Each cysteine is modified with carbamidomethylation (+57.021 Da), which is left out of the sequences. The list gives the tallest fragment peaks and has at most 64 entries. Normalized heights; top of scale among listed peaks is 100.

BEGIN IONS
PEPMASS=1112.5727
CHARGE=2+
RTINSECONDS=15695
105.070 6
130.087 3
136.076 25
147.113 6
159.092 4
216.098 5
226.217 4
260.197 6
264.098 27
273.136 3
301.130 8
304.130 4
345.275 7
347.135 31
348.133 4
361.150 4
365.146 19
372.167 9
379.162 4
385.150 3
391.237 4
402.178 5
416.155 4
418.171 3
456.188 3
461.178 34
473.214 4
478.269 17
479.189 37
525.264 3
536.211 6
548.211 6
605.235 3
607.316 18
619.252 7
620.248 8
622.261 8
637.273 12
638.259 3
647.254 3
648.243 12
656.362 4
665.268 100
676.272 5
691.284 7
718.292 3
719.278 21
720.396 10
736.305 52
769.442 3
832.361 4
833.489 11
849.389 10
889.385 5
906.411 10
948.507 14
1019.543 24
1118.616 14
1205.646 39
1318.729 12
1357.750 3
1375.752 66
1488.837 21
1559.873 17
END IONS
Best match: [+43.0058]-GYTNWAIGLSVADLIESMLK (confidence 99%)
Mods: carbamylation on the N-terminus
Chemical formula: C100H158N24O31S
Species: Homo sapiens
Assignments: 147.11 y1 | 260.20 y2 | 391.24 y3 | 478.27 y4 | 607.32 y5 | 720.40 y6 | 948.51 y8 | 1019.54 y9 | 1118.62 y10 | 1205.65 y11 | 1318.73 y12 | 1375.75 y13 | 1488.84 y14 | 1559.87 y15 | 264.10 b2 | 365.15 b3 | 479.19 b4 | 665.27 b5 | 736.31 b6 | 849.39 b7 | 906.41 b8 | 130.09 y1-NH3 | 1357.75 y13-H2O | 347.14 b3-H2O | 461.18 b4-H2O | 647.25 b5-H2O | 648.24 b5-NH3 | 718.29 b6-H2O | 719.28 b6-NH3 | 832.36 b7-NH3 | 889.39 b8-NH3 | 637.27 a5 | 216.10 internal TN | 273.14 internal NW-CO | 301.13 internal NW | 361.15 internal YTN-H2O | 372.17 internal NWA | 379.16 internal YTN | 402.18 internal TNW | 473.21 internal TNWA | 136.08 Imm-Y | 159.09 Imm-W

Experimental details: The sample is from Homo sapiens. Experimental condition: material: cell line; strain: SNU119. Digestion was done with trypsin. Fragmentation by HCD.